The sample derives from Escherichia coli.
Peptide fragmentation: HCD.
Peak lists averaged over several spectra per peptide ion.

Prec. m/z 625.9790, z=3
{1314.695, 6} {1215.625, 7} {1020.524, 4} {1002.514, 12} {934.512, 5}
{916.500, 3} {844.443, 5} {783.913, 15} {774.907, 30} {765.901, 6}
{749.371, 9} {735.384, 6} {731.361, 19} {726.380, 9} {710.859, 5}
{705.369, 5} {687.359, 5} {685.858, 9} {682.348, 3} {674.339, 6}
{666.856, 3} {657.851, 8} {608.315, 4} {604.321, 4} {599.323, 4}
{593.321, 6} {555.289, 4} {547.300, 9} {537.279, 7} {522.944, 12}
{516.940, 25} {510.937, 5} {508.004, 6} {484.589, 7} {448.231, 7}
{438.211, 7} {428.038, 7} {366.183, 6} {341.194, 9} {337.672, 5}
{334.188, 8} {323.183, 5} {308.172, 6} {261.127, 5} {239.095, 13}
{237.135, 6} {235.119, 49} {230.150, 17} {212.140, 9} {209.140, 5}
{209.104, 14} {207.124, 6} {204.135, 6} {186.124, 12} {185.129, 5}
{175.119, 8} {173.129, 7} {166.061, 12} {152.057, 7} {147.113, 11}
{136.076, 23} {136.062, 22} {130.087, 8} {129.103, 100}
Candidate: TKPH[Phospho]VNVGTIGHVDHGK
Confidence: secure
Modified residues: phosphorylation on H4 | Intensity explained: 45% | Cleavages seen: 9 of 16 | Stretches of unproven order: T1-K2, P3-H4, V5-V7, G8-I10, G11-H12
Ions assigned:
mz,ion
147.113,y1
204.135,y2
341.194,y3
555.289,y5
749.371,y7
1020.524,y10
666.856,y13++
230.150,b2
710.859,b13++
129.103,y1-H2O
130.087,y1-NH3
186.124,y2-H2O
323.183,y3-H2O
438.211,y4-H2O
537.279,y5-H2O
674.339,y6-H2O
337.672,y6-H2O++
731.361,y7-H2O
366.183,y7-H2O++
844.443,y8-H2O
1002.514,y10-H2O
1215.625,y12-H2O
608.315,y12-H2O++
1314.695,y13-H2O
657.851,y13-H2O++
212.140,b2-H2O
593.321,prec-H3PO4+++
308.172,int. IGH